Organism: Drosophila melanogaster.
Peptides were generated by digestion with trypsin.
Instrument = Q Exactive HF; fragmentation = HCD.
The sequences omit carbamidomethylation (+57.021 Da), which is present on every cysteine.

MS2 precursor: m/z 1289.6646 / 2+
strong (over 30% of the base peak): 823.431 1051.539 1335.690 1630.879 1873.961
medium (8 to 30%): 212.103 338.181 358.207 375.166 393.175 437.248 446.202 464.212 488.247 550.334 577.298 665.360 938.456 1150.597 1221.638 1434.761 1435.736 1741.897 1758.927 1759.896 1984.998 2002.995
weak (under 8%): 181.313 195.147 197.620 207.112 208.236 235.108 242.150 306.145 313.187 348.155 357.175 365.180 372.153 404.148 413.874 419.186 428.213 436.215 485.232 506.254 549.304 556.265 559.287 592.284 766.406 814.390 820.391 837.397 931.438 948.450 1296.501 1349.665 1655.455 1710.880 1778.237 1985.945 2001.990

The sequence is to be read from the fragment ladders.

Precursor m/z 1289.6646, charge 2+, neutral mass 2577.315 Da.

y fragments, read from the C-terminus, starting with one water and one proton (19.018):
y2 338.181: +319.163 = possibly R + Y (order not shown)
y3 437.248: +99.067 = V
y4 550.334: +113.086 = L/I
y5 665.360: +115.026 = D
y6 766.406: +101.046 = T
y7 823.431: +57.025 = G
y8 938.456: +115.025 = D
y9 1051.539: +113.083 = L/I
y10 1150.597: +99.058 = V
y11 1221.638: +71.041 = A
y12 1335.690: +114.052 = N
y13 1434.761: +99.071 = V
y15 1630.879: +196.118 = possibly P + V (order not shown)
y16 1758.927: +128.048 = Q
y17 1873.961: +115.034 = D
Delta (MH+ - last y): 704.36 = unidentified residues

b series (read from the N-terminus; start 1.007, a proton):
b 393.175: +392.168 = unidentified residues
b 464.212: +71.037 = A
b 577.298: +113.086 = L/I
b 820.391: +243.093 = possibly D + Q, or E + N, or G + W (order not shown)
b 948.450: +128.059 = Q

From b 577.298, y 1873.961 and the neutral mass: 128.07 = Q

The steps fix <gap 392.168>ALQDQ<gap 196.118>VNAVLDGTDLV<gap 319.163>, where a mass stands for residues that they leave open. L is written for L/I.

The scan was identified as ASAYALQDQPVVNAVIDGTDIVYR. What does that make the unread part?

ASAY weighs 392.170, for the gap of 392.168.
PV weighs 196.121, for the gap of 196.118.
YR weighs 319.164, for the gap of 319.163.
Peptide mass: 2577.307 Da (calculated).

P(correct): 0.99
Labelled peaks:
1630.879,y15
823.431,y7
1335.690,y12
1873.961,y17
1051.539,y9
938.456,y8
1434.761,y13
464.212,b5
1150.597,y10
550.334,y4
1221.638,y11
437.248,y3
1741.897,y16-NH3
1758.927,y16
338.181,y2
577.298,b6
212.103,b3-H2O
446.202,b5-H2O
393.175,b4
1984.998,y18-NH3
375.166,b4-H2O
665.360,y5
559.287,b6-H2O
948.450,b9
549.304,a6
365.180,a4
235.108,internal AY
372.153,internal QDQ
820.391,b8
313.187,internal ALQ
242.150,internal LQ
485.232,internal LQDQ
766.406,y6
428.213,internal ALQD
436.215,a5
357.175,internal LQD
207.112,internal AY-CO
306.145,internal AYA